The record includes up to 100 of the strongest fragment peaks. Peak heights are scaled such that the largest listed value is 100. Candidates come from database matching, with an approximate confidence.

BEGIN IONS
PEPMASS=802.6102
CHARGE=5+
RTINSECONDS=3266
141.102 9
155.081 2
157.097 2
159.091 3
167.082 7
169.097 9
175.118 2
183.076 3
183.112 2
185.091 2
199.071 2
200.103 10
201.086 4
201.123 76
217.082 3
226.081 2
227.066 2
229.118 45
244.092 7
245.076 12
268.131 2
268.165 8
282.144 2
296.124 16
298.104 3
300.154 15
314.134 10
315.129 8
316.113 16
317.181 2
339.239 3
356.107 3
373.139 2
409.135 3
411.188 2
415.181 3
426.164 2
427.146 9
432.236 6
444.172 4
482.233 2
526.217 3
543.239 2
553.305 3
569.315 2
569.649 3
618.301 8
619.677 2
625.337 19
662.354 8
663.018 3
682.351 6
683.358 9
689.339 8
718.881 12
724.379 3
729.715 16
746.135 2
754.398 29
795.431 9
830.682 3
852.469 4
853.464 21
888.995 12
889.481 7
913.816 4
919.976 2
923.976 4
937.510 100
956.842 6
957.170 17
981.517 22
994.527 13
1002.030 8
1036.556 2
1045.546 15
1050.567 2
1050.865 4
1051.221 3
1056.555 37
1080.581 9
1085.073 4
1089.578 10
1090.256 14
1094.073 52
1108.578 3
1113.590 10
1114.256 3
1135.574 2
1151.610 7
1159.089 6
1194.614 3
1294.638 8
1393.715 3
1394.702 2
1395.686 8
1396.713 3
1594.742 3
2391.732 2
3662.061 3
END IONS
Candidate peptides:
  DLAQDEAVWLERGPLEPSEPAVVAAARVGVGHAGEWAR	99%
PTMs: none
Formula: C177H274N52O55
Cleavages seen: 21 of 37
Source protein: DNA-3-methyladenine glycosylase (MPG, P29372)
Organism: Homo sapiens
Residues whose order the peaks leave open: D1-L2, E6-A7, R12-E16, P20-A21, A26-H32, G34-E35, W36-A37
Peak annotations: 141.10 is int PA-CO; 155.08 is int GP; 157.10 is int VG; 159.09 is imm. W; 167.08 is int PS-H2O; 169.10 is int PA; 175.12 is y1; 183.08 is int EA-H2O; 185.09 is int PS; 199.07 is int SE-H2O; 200.10 is int AQ; 201.09 is int EA; 201.12 is a2; 217.08 is int SE; 227.07 is int DE-H2O; 229.12 is b2; 244.09 is int QD; 245.08 is int DE; 268.17 is int GPL; 282.14 is b3-H2O; 296.12 is int EPS-H2O; 298.10 is int DEA-H2O; 300.15 is b3; 314.13 is int EPS; 315.13 is int AQD; 316.11 is int DEA; 411.19 is b4-NH3; 415.18 is int DEAV; 432.24 is y3; 444.17 is int AQDE; 526.22 is b5-NH3; 543.24 is b5; 569.32 is y17^3; 569.65 is y17^3 iso1; 618.30 is y5; 625.34 is y19^3; 683.36 is y13^2; 689.34 is y6; 718.88 is y14^2; 729.72 is y22^3; 754.40 is y15^2; 853.46 is y17^2; 913.82 is y27^3; 937.51 is y19^2; 956.84 is y28^3; 957.17 is y28^3 iso1; 994.53 is y29^3; 1002.03 is y20^2; 1045.55 is y21^2; 1056.56 is y30^3; 1085.07 is y22-H2O^2; 1089.58 is y31^3; 1094.07 is y22^2; 1194.61 is y34^3

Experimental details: The sample was obtained from Homo sapiens. Digestion enzyme: trypsin. Fragmentation | HCD.